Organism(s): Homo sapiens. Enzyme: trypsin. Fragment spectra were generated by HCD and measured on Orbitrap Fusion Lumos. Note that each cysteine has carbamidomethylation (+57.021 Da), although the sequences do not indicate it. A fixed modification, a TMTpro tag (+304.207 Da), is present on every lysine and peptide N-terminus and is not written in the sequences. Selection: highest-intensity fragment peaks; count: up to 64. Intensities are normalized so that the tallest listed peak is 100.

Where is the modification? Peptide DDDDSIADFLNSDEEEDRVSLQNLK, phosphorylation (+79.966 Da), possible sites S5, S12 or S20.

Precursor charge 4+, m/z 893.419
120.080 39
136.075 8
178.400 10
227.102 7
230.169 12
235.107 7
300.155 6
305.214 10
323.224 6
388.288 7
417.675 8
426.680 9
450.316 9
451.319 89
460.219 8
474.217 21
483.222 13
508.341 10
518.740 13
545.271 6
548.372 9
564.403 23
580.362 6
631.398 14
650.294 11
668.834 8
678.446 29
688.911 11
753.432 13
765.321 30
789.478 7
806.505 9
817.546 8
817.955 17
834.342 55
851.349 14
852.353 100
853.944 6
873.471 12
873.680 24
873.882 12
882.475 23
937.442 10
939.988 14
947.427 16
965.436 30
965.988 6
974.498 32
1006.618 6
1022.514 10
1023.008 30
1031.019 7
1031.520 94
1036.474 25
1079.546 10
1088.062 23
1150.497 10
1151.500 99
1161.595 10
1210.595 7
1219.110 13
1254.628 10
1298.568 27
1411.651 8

Site: S12. Peptide: DDDDSIADFLNS[Phospho]DEEEDRVSLQNLK. Localization to S12 is in line with b5 at 852.353, b6 at 965.436 and b8 at 1151.500; localization to S5 is not. Putting the modification on S12 matches y11^2 at 817.955, y12^2 at 882.475 and y13^2 at 939.988; putting it on S20 does not.

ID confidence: 0.99
Peak identities:
120.08  immonium F
300.16  int IAD
305.21  cleaved tag
451.32  y1
564.40  y2
631.40  y8^2
650.29  b3
678.45  y3
688.91  y9^2
753.43  y10^2
765.32  b4
789.48  y4-NH3
806.51  y4
817.96  y11^2
834.34  b5-H2O
852.35  b5
873.47  y12-H2O^2
882.48  y12^2
937.44  a6
939.99  y13^2
947.43  b6-H2O
965.44  b6
974.50  y14-H3PO4^2
1006.62  y6
1031.52  y15-H3PO4^2
1036.47  b7
1088.06  y16-H3PO4^2
1151.50  b8
1161.60  y17-H3PO4^2
1210.60  y17^2
1219.11  y18-H3PO4^2
1254.63  y19-H3PO4^2
1298.57  b9
1411.65  b10